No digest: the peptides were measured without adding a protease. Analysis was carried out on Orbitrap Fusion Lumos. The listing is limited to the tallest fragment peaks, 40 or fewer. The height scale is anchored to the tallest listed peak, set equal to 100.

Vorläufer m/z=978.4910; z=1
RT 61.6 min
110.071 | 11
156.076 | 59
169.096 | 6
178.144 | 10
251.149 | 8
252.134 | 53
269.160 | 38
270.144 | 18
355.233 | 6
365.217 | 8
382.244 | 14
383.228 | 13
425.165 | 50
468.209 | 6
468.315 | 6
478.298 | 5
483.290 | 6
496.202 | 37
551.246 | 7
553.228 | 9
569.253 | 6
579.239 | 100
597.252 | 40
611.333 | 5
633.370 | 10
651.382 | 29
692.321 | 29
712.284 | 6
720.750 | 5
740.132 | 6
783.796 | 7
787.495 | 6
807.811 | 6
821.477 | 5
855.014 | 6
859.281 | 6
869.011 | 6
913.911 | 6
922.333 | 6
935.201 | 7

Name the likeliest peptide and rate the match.
[Gln->pyro-Glu]-QTDPATLLH, 0.99

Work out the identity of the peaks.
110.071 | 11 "Imm-H"
156.076 | 59 "y1"
169.096 | 6 "PA internal"
178.144 | 10 "?"
251.149 | 8 "y2-H2O"
252.134 | 53 "PAT-H2O internal"
269.160 | 38 "y2"
270.144 | 18 "PAT internal"
355.233 | 6 "?"
365.217 | 8 "?"
382.244 | 14 "y3"
383.228 | 13 "PATL internal"
425.165 | 50 "b4"
468.209 | 6 "a5"
468.315 | 6 "?"
478.298 | 5 "?"
483.290 | 6 "y4"
496.202 | 37 "b5"
551.246 | 7 "?"
553.228 | 9 "?"
569.253 | 6 "a6"
579.239 | 100 "b6-H2O"
597.252 | 40 "b6"
611.333 | 5 "?"
633.370 | 10 "y6-H2O"
651.382 | 29 "y6"
692.321 | 29 "b7-H2O"
712.284 | 6 "?"
720.750 | 5 "?"
740.132 | 6 "?"
783.796 | 7 "?"
787.495 | 6 "?"
807.811 | 6 "?"
821.477 | 5 "?"
855.014 | 6 "?"
859.281 | 6 "?"
869.011 | 6 "?"
913.911 | 6 "?"
922.333 | 6 "?"
935.201 | 7 "?"

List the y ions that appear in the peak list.
y1, y2, y3, y4 and y6.

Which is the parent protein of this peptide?
COMM domain-containing protein 2 (COMMD2, Q86X83), residues 166 to 174.

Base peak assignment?
m/z 579.239 is b6-H2O: the first 6 residues (QTDPAT), charge 1+ after loss of water.